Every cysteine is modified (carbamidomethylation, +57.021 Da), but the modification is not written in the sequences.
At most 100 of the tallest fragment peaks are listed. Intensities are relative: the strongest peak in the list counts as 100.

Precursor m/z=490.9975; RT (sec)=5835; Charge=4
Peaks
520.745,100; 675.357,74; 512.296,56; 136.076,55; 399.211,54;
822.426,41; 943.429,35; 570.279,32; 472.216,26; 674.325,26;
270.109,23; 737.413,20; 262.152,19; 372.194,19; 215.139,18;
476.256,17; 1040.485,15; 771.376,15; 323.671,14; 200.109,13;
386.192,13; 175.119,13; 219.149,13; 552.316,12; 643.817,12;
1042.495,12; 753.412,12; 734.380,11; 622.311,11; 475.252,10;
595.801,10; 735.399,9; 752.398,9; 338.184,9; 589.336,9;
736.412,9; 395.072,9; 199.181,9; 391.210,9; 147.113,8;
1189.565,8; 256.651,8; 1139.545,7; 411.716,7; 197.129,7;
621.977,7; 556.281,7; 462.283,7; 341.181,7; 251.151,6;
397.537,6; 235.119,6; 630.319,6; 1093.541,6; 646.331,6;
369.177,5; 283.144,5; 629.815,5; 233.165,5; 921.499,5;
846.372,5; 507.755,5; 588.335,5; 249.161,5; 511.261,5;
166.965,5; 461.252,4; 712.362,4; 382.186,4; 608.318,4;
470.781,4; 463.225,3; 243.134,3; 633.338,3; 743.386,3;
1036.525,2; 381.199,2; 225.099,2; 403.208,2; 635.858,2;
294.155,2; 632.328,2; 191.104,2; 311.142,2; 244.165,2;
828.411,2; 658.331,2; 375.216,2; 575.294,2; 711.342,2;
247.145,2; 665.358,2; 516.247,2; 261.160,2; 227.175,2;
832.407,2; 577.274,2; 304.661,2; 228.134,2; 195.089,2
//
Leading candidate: PPGREAYPGDVFYLHSR (prob. 0.99)
Modified residues: none; Chemical formula: C90H129N25O25; Explained intensity: 64%; Bond coverage: 12 of 16; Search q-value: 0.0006; Species: Mus musculus; Neutral mass: 1959.961 Da
Identified fragments: 136.076 [imm. Y], 175.119 [y1], 191.104 [y3-H2O++], 200.109 [y3++], 219.149 [VF-CO internal], 225.099 [HS internal], 247.145 [VF internal], 251.151 [LH internal], 256.651 [y4++], 262.152 [y2], 270.109 [PGD internal], 283.144 [FY-CO internal], 304.661 [b6++], 311.142 [FY internal], 338.184 [y5++], 369.177 [PGDV internal], 381.199 [y3-H2O], 382.186 [y3-NH3], 386.192 [b7++], 391.210 [b4-NH3], 397.537 [y10+++], 399.211 [y3], 403.208 [y6-NH3++], 411.716 [y6++], 461.252 [y7++], 463.225 [b9++], 511.261 [PGREA internal], 512.296 [y4], 516.247 [PGDVF internal], 520.745 [b10++], 570.279 [b11++], 595.801 [y10++], 608.318 [b6], 621.977 [y16+++], 622.311 [y16+++ 13C], 643.817 [b12++], 658.331 [y5-NH3], 674.325 [PGREAY internal], 675.357 [y5], 743.386 [a7], 771.376 [b7], 822.426 [y6], 921.499 [y7], 1036.525 [y8], 1040.485 [b10], 1093.541 [y9], 1139.545 [b11]

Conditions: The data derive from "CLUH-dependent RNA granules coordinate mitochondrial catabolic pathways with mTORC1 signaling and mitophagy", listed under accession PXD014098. The sample material stems from Mus musculus. Experimental condition: material: primary hepatocytes; genotype: liver-specific Cluh knockout. Proteolysis was carried out with trypsin. Mass spectrometer: Q Exactive. Fragmentation method: HCD.